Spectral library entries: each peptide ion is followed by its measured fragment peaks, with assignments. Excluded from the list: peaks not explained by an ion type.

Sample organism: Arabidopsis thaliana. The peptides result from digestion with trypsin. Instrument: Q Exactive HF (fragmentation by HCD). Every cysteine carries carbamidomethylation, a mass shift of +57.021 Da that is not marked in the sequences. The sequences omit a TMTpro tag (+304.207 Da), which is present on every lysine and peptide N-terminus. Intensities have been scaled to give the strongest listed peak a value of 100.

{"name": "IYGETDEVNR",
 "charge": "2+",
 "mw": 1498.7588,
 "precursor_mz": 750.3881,
 "mz_values": [1082.489, 983.509, 733.349, 517.273, 418.299, 388.230, 305.214, 272.135, 175.119],
 "intensity_values": [42, 25, 28, 97, 78, 32, 100, 37, 84],
 "annotation": ["y9", "b6", "y6", "y4", "b1", "y3", "cleaved tag", "y2-NH3", "y1"]}
Conf.: 99%

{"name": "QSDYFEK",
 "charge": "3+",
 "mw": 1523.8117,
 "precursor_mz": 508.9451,
 "mz_values": [798.395, 770.401, 635.332, 580.363, 562.353, 451.320, 433.273, 305.214, 136.076, 120.081, 102.055],
 "intensity_values": [12, 8, 56, 21, 7, 100, 12, 36, 61, 73, 23],
 "annotation": ["b4", "a4", "b3", "y2", "y2-H2O", "y1", "b1", "cleaved tag", "imm. Y", "imm. F", "imm. E"]}
Conf.: 99%